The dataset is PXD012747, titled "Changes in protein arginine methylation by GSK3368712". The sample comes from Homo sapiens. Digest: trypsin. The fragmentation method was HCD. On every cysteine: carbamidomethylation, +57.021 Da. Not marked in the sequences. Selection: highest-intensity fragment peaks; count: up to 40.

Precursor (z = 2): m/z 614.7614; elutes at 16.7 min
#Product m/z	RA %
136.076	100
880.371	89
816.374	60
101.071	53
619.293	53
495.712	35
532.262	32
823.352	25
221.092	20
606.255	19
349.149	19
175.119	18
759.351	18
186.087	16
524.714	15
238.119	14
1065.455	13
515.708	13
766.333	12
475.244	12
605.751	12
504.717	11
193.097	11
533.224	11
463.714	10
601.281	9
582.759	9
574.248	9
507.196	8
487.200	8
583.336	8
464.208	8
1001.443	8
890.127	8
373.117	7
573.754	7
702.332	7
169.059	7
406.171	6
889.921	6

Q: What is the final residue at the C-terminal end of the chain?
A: The residue is arginine (R).

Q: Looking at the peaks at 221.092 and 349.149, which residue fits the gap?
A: The distance between the peaks is 128.057, which fits the residue mass of glutamine (Q), 128.059.

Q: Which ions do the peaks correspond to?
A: 101.071 (imm Q), 136.076 (imm Y), 175.119 (y1), 186.087 (internal GQ), 193.097 (a2), 221.092 (b2), 349.149 (b3), 406.171 (b4), 475.244 (y4), 495.712 (y10-H2O²⁺), 504.717 (y10²⁺), 524.714 (y11-NH3²⁺), 532.262 (y5), 533.224 (y11²⁺), 582.759 (precursor-CH4SO²⁺), 601.281 (y6-H2O), 605.751 (precursor-H2O²⁺), 606.255 (precursor-NH3²⁺), 619.293 (y6), 702.332 (y7-CH4SO), 759.351 (y8-CH4SO), 766.333 (y7), 816.374 (y9-CH4SO), 823.352 (y8), 880.371 (y9), 1065.455 (y11)

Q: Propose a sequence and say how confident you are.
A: YGQGGM(ox)SGGGWR
Est. probability: 0.99

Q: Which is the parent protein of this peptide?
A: Heterogeneous nuclear ribonucleoprotein H3 (HNRNPH3, P31942), residues 332 to 343.

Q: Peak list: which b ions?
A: b2, b3 and b4.